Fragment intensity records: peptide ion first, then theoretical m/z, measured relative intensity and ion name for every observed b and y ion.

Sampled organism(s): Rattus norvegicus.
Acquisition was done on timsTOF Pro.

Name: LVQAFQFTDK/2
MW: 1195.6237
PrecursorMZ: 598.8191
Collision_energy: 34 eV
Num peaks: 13
213.160 15 b2
341.218 29 b3
363.187 46 y3
412.255 9 b4
510.256 44 y4
559.324 28 b5
638.314 62 y5
687.382 27 b6
785.383 84 y6
856.420 100 y7
935.499 25 b8
984.479 57 y8
1083.547 28 y9

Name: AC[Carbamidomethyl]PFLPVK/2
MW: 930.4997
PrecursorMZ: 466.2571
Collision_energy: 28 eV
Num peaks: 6
246.181 23 y2
343.234 28 y3
456.318 16 y4
603.386 13 y5
700.439 100 y6
860.470 19 y7

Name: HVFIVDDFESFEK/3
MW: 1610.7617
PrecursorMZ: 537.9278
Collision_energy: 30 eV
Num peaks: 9
384.203 66 b3
497.287 53 b4
508.714 97 y8(2+)
510.256 94 y4
596.355 77 b5
639.298 66 y5
733.335 100 b12(2+)
826.409 49 b7
901.394 67 y7

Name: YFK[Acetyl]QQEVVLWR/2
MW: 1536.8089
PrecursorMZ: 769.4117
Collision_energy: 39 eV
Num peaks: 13
361.198 47 y2
474.282 100 y3
481.245 92 b3
573.351 43 y4
609.303 40 b4
672.419 49 y5
737.362 67 b5
801.462 61 y6
866.404 76 b6
929.520 42 y7
1057.579 54 y8
1227.684 60 y9
1374.753 35 y10

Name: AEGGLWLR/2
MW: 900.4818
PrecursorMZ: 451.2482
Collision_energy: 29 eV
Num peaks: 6
288.203 41 y2
474.282 77 y3
587.366 57 y4
644.388 55 y5
701.409 100 y6
830.452 27 y7

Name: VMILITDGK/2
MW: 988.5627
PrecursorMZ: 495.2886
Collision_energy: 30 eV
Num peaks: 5
319.161 52 y3
533.293 14 y5
646.377 67 y6
759.461 100 y7
890.502 42 y8

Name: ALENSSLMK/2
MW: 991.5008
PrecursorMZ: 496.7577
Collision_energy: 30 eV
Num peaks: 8
278.153 16 y2
391.237 52 y3
478.269 53 y4
565.301 68 y5
602.278 26 b6
679.344 100 y6
808.387 42 y7
921.471 51 y8

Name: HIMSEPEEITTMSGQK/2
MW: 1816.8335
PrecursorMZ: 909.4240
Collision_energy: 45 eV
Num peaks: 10
275.171 24 y2
598.265 100 b5
752.361 9 y7
865.445 9 y8
953.403 63 b8
1123.530 37 y10
1167.535 58 b10
1220.583 21 y11
1436.657 28 y13
1567.698 70 y14

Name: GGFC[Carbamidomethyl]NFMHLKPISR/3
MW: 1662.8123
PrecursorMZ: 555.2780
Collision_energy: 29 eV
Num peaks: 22
262.119 22 b3
357.237 33 y6(2+)
375.235 11 y3
422.149 14 b4
425.767 26 y7(2+)
472.288 63 y4
476.184 19 b8(2+)
491.287 32 y8(2+)
536.192 11 b5
564.821 45 y9(2+)
600.383 21 y5
621.842 100 y10(2+)
701.842 25 b12(2+)
701.858 67 y11(2+)
713.467 27 y6
775.392 29 y12(2+)
850.526 28 y7
951.360 9 b8
981.566 8 y8
1064.444 28 b9
1128.635 12 y9
1192.539 10 b10

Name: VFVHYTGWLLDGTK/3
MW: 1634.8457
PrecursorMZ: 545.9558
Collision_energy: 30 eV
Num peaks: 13
420.209 41 y4
483.271 82 b4
533.293 59 y5
645.828 100 y11(2+)
646.335 62 b5
646.377 48 y6
695.362 84 y12(2+)
747.382 53 b6
768.896 83 y13(2+)
804.404 80 b7
889.478 21 y8
990.483 39 b8
990.525 73 y9

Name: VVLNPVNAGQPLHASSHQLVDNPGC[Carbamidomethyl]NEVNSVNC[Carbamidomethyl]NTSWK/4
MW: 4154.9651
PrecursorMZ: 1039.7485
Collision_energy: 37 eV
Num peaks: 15
312.228 75 b3
420.224 82 y3
426.271 100 b4
605.269 72 y10(2+)
654.804 88 y11(2+)
795.345 61 y6
909.388 80 y7
992.552 54 b10
1008.457 51 y8
1047.934 66 y18(2+)
1089.077 86 b21(2+)
1146.098 50 b22(2+)
1209.532 66 y10
1424.693 33 b27(2+)
1474.228 55 b28(2+)